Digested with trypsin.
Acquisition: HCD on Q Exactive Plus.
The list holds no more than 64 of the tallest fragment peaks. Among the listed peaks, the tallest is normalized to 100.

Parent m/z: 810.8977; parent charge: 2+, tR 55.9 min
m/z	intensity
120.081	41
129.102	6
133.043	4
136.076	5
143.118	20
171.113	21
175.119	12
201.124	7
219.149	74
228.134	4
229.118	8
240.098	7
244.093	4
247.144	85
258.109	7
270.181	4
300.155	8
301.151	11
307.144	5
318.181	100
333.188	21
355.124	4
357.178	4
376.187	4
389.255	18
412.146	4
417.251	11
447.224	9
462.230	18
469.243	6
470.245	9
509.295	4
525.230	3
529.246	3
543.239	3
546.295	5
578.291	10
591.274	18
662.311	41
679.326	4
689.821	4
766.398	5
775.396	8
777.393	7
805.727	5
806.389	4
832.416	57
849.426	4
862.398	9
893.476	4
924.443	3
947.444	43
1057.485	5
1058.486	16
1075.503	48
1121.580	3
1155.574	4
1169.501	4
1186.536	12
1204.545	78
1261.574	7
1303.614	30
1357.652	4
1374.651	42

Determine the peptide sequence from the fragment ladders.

The precursor sits at m/z 810.8977 with charge 2+, so the neutral mass is 1619.781 Da.

The y series is read from the C-terminus and starts from water plus a proton (19.018):
y1 175.119: +156.101 = R
y3 333.188: +158.069 = perhaps A + S, or G + T (order unknown)
y4 462.230: +129.042 = E
y5 591.274: +129.044 = E
y6 662.311: +71.037 = A
y7 775.396: +113.085 = L/I
y8 832.416: +57.020 = G
y9 947.444: +115.028 = D
y10 1075.503: +128.059 = Q
y11 1204.545: +129.042 = E
y12 1303.614: +99.069 = V
y13 1374.651: +71.037 = A
What is left from the last y ion to MH+: 246.14 = perhaps F + V (order unknown)

The b series is read from the N-terminus and starts from a proton (1.007):
b2 247.144: +246.137 = perhaps F + V (order unknown)
b3 318.181: +71.037 = A
b4 417.251: +99.070 = V
b5 546.295: +129.044 = E

Reading, N- to C-terminus: <246.137>AVEQDGLAEE<158.069>R (unresolved stretches are given as masses). L = Leu or Ile.

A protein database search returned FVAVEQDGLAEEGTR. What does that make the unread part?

The gap of 246.137 is FV, calculated 246.137.
The gap of 158.069 is GT, calculated 158.069.
Calculated mass 1619.779 Da; observed 1619.781 Da.

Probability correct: 0.99
Marked peaks:
m/z 318.181: b3
m/z 247.144: b2
m/z 1204.545: y11
m/z 219.149: a2
m/z 832.416: y8
m/z 1075.503: y10
m/z 947.444: y9
m/z 1374.651: y13
m/z 662.311: y6
m/z 120.081: immonium F
m/z 1303.614: y12
m/z 171.113: internal VA
m/z 333.188: y3
m/z 143.118: internal VA-CO
m/z 462.230: y4
m/z 591.274: y5
m/z 389.255: a4
m/z 1058.486: y10-NH3
m/z 1186.536: y11-H2O
m/z 175.119: y1
m/z 417.251: b4
m/z 300.155: internal AVE
m/z 229.118: internal VE
m/z 775.396: y7
m/z 258.109: internal EQ
m/z 201.124: internal VE-CO
m/z 240.098: internal EQ-H2O
m/z 1057.485: y10-H2O
m/z 546.295: b5
m/z 244.093: internal QD
m/z 270.181: internal VAV
m/z 357.178: internal VEQ
m/z 529.246: y10-H2O++